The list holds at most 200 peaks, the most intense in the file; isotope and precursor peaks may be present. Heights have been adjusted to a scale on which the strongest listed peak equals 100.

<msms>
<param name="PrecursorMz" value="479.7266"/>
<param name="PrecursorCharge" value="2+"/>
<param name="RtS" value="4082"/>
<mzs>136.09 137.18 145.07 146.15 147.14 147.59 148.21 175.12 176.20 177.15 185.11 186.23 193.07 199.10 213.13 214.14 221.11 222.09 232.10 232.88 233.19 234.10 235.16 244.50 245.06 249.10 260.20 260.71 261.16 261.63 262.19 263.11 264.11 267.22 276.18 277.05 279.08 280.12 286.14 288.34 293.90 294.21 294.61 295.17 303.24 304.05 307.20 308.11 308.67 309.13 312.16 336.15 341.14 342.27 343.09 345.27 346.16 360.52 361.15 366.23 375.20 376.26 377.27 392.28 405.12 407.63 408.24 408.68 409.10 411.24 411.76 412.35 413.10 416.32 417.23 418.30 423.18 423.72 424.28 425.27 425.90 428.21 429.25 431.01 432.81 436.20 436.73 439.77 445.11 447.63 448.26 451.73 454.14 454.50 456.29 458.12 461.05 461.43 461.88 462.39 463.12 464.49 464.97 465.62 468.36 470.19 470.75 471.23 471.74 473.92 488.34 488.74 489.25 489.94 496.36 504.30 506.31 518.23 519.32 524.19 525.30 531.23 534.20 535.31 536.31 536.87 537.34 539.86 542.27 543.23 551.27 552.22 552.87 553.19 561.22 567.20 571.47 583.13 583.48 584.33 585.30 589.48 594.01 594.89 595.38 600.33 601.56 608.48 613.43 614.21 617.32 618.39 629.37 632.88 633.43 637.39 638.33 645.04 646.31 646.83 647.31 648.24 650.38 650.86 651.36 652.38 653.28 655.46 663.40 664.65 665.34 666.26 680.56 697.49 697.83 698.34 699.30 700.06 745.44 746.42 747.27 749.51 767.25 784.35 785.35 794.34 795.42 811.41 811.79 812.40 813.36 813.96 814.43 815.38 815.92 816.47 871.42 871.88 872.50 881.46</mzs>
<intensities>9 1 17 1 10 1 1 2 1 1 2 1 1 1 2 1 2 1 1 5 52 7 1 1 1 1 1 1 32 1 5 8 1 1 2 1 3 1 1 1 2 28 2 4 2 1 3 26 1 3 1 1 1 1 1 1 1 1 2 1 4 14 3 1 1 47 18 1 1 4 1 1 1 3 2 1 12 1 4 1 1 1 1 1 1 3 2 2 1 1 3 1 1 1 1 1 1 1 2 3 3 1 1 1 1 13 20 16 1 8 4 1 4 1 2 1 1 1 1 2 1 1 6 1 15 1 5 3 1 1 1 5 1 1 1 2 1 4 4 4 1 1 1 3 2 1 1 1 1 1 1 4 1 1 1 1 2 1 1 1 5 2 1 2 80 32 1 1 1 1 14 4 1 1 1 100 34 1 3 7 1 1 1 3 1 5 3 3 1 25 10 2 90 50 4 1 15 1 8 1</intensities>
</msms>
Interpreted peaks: 147.14 y1, 294.21 y2, 536.31 y4, 651.36 y5, 814.43 y6, 407.63 y6 2+, 871.42 y7, 436.20 y7 2+, 145.07 b2, 308.11 b3, 423.18 b4, 552.22 b5, 665.34 b6, 812.40 b7, 276.18 y2-H2O, 534.20 b5-H2O, 647.31 b6-H2O, 794.34 b7-H2O, 784.35 a7, 470.75 precursor-H2O 2+, 136.09 imm(Y), 535.31 b5-H2O iso1, 648.24 b6-H2O iso1, 652.38 y5 iso1, 666.26 b6 iso1, 813.36 b7 iso1, 815.38 y6 iso1
Assignment: SGYDEIFK - near certain
Molecular formula: C44H63N9O15; Theoretical neutral mass: 957.4444 Da; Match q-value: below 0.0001; From protein: Pyruvate kinase (AB1Y20_000413, A0AB34K904); Order not fixed by the main ion series: none

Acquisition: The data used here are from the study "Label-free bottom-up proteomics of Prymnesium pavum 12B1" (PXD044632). The specimen is from Prymnesium parvum. The sample: strain: 12B1; material: lyophilized cell pellet; extract: tryptic peptides (urea/SDS lysate). The digest was prepared with trypsin. Mass spectrometer Orbitrap Fusion, fragmentation CID. Expect fragment mass errors of up to 0.5 m/z.